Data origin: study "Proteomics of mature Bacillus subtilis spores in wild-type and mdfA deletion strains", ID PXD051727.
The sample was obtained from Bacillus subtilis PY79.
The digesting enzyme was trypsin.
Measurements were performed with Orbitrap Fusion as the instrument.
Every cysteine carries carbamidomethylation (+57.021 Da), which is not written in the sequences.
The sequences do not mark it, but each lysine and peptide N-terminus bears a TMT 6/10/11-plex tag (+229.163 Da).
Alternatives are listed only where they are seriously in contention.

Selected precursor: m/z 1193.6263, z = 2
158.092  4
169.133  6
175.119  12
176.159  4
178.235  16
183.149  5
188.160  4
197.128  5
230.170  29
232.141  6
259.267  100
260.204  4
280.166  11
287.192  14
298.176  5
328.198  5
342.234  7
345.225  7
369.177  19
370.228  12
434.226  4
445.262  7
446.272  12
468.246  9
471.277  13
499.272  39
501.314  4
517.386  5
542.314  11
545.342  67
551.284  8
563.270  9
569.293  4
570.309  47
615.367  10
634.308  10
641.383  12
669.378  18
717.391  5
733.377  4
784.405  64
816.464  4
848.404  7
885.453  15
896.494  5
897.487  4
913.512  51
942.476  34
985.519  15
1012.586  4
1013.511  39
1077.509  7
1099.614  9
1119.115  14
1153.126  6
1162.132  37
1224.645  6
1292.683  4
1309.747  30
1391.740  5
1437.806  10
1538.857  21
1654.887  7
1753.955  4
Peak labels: y5 (545.342) | b6-CH4SO (784.405) | y9 (913.512) | b4-CH4SO (570.309) | b3-CH4SO (499.272) | b9-CH4SO (1013.511) | b8-CH4SO (942.476) | y13 (1309.747) | cleaved tag (230.170) | y16 (1538.857) | int. PVGD (369.177) | b5-CH4SO (669.378) | b7-CH4SO (885.453) | b1 (287.192) | y1 (175.119) | y4 (446.272) | b2-CH4SO (370.228) | int. PIS-H2O (280.166) | b4 (634.308) | y15 (1437.806) | b3 (563.270) | int. PVGDV (468.246) | y11 (1099.614) | b6 (848.404) | b9 (1077.509) | y3 (345.225) | y2 (232.141) | int. PIS (298.176) | y7 (717.391) | y3-NH3 (328.198) | y8 (816.464) | int. PVGDVT (569.293) | y1-NH3 (158.092) | b2 (434.226) | b5 (733.377) | y10 (1012.586)
Top hit: GM(+15.99)EAVDTGAPISVPVGDVTLGR - firm
Modifications: oxidation on M2
Theoretical neutral mass: 2385.2413 Da
Error: -1.3 ppm
Bond coverage: 18 of 21
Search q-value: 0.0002
Protein match: ATP synthase subunit beta (atpD, P37809)
Residues: 73-94
Neutral mass: 2385.238 Da